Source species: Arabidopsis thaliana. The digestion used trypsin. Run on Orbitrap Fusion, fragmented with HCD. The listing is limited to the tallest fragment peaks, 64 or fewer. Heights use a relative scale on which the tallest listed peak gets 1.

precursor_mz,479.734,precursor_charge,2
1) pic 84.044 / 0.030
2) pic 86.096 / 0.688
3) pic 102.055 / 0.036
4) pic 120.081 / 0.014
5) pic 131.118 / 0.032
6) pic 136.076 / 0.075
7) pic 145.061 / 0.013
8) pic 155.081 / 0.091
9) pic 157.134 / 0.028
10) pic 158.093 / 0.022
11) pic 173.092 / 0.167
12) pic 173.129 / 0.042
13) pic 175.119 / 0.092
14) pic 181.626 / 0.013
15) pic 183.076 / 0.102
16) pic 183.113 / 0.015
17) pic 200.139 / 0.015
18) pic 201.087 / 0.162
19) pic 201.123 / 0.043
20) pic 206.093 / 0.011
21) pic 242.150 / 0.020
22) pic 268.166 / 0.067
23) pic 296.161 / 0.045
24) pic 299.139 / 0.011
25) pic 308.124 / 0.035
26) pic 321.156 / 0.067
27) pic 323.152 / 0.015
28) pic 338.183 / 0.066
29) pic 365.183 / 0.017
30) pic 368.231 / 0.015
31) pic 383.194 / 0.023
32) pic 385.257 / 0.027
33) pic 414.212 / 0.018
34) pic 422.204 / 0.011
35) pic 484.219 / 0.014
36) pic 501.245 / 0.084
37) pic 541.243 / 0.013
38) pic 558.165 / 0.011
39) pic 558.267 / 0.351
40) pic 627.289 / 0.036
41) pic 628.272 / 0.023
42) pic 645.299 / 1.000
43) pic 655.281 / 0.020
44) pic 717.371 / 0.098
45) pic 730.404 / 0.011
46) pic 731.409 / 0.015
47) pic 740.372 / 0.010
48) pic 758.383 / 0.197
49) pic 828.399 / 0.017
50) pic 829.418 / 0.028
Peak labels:
175.119	y1 +R
338.183	y2 +Y
501.245	y3 +Y
558.267	y4 +G
645.299	y5 +S
323.152	y5++
758.383	y6 +I
829.418	y7 +A
201.087	b2 +EA
158.093	y1-NH3
321.156	y2-NH3
484.219	y3-NH3
541.243	y4-NH3
627.289	y5-H2O
628.272	y5-NH3
740.372	y6-H2O
183.076	b2-H2O
296.161	b3-H2O
383.194	b4-H2O
102.055	a1
173.092	a2
145.061	internal-SG
173.129	internal-IS-CO
183.113	internal-IS-H2O
201.123	internal-IS
308.124	internal-SGY
84.044	immonium E-H2O
86.096	immonium L/I
136.076	immonium Y
Proposed peptides:
#1 EAISGYYR (99%)
PTMs: none
Formula: C43H63N11O14
Cleavages seen: 7 of 7
Neutral mass: 957.453 Da
Stretches of unproven order: none